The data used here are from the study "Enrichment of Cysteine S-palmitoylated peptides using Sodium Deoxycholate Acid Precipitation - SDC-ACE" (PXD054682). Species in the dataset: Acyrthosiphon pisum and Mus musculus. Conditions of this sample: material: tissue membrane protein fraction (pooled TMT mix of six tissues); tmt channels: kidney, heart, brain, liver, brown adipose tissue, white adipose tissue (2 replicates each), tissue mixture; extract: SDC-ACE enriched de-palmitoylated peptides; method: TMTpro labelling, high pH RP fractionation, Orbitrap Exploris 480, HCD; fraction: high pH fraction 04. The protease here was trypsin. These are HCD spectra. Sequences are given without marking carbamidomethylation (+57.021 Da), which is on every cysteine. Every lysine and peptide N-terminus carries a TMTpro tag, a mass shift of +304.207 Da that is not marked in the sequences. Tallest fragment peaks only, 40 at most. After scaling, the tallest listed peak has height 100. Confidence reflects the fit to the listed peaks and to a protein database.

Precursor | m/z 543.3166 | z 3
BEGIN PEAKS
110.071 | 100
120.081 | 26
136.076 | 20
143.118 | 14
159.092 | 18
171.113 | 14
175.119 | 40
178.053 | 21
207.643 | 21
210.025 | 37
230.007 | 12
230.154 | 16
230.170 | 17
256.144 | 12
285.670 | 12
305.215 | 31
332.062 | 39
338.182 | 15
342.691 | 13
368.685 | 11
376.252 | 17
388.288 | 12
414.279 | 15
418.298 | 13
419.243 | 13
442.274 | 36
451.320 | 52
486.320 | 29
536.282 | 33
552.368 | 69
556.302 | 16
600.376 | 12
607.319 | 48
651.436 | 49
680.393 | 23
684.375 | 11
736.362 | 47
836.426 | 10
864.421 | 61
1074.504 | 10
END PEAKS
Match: ACAEQIVTK - high, 99%
Modifications: only the fixed ones
Mass error: +1.2 ppm
Backbone bonds with an ion: 8 of 8
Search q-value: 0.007
Protein match: Rho guanine nucleotide exchange factor 12 (Arhgef12, Q8R4H2)
Precursor neutral mass: 1626.928 Da
Ion assignments: 305.215 -> whole tag | 376.252 -> b(1) | 451.320 -> y(1) | 536.282 -> b(2) | 552.368 -> y(2) | 607.319 -> b(3) | 651.436 -> y(3) | 736.362 -> b(4) | 836.426 -> a(5) | 864.421 -> b(5)